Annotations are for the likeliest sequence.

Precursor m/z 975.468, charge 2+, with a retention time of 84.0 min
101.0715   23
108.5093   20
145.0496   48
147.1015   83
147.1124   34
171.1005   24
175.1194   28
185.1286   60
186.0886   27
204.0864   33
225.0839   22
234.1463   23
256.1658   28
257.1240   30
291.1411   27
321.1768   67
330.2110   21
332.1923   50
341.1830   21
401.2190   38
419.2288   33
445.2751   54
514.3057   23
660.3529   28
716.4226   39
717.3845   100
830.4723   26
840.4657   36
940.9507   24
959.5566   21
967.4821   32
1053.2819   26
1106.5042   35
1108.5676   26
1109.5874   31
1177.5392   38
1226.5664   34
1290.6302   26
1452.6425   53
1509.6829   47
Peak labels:
147.1124	y1
234.1463	y2
321.1768	y3
660.3529	y6
717.3845	y7
1226.5664	y11
1452.6425	y13
1509.6829	y14
185.1286	b2
256.1658	b3
257.1240	int(AGQ)
101.0715	immonium Q
Sequences that fit:
1. IAAGQGPETC(+57.02)TFGPELSSK	0.99
Elemental formula: C83H132N22O30S | Theoretical neutral mass: 1948.9200 Da | Intensity explained: 37% | Bond coverage: 10 of 18 | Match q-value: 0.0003 | Protein match: PF6 protein (CHLRE_10g434400v5, Q9ATK5) | Location: 98-116 | Taxon: Chlamydomonas reinhardtii

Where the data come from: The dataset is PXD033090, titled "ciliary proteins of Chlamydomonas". Taxonomy: Chlamydomonas reinhardtii. Recorded for this sample: strain: 21gr (CC-1690, mt+); genotype: wild type; material: cilia. Digested with trypsin. Run on Q Exactive HF, fragmented with HCD.